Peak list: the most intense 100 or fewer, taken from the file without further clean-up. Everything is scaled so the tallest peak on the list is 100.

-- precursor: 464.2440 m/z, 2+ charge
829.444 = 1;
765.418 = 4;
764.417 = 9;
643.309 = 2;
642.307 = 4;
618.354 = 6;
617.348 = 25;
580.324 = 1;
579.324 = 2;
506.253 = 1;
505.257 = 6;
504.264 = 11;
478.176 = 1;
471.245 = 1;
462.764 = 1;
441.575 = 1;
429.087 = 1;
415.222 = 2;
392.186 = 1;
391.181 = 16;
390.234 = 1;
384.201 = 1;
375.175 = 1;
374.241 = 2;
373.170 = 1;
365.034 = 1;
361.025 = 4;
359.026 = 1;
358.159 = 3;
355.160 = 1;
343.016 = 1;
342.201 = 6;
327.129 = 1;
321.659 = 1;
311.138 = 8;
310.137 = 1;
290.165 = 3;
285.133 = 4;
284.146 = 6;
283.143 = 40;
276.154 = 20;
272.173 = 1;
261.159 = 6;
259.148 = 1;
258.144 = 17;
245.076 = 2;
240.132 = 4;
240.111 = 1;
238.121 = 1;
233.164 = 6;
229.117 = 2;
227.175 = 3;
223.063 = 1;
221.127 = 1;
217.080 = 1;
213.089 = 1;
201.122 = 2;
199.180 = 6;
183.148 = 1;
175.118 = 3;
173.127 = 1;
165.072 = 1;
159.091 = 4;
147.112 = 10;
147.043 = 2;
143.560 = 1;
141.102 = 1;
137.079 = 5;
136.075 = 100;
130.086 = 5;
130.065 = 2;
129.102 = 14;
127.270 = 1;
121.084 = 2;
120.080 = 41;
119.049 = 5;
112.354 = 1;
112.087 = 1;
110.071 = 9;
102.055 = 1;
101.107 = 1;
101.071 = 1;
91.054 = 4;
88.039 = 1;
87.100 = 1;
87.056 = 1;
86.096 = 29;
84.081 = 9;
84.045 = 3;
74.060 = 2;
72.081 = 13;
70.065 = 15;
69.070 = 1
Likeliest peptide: YFLLDEK
Probability correct: 0.99
Chemical formula: C45H66N8O13; Precursor mass error: -1.6 ppm; Matched intensity: 79%; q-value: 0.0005; Taxon: Mytilus edulis; Precursor neutral mass: 926.473 Da; Order taken from the database: none
Matched peaks:
imm(Y)	136.08
imm(F)	120.08
a2	283.14
imm(L/I)	86.10
y5	617.35
y2	276.15
y2-18	258.14
y3	391.18
y1-18	129.10
y4	504.26
y1	147.11
imm(K-17)	84.08
y6	764.42
b2	311.14
internal FL	261.16
internal FL-28	233.16
a2 isotope	284.15
internal LLD	342.20
y5 isotope	618.35
internal LL-28	199.18
y1-17	130.09
imm(Y) isotope	137.08
y6 isotope	765.42
internal LL	227.18
imm(E-18)	84.05
internal LDE	358.16
imm(F) isotope	121.08
internal LD	229.12
internal DE	245.08
internal LD-28	201.12
internal FLL	374.24
internal LLDE	471.25
y3-18	373.17
imm(L/I) isotope	87.10
y3 isotope	392.19
imm(E)	102.06
imm(K)	101.11
y2-18 isotope	259.15
internal DE-28	217.08
imm(D)	88.04

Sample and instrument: Derived from Mytilus edulis. The study tests how isolated mitochondria of the blue mussel respond to acute hypoxia-reoxygenation stress (10 min anoxia then 15 min reoxygenation) compared with normoxic controls. Enriched mitochondrial phosphoproteins were analysed by label-free LC-MS/MS in five biological replicates per condition. The proteins were cleaved with trypsin. Instrument of acquisition: Q Exactive.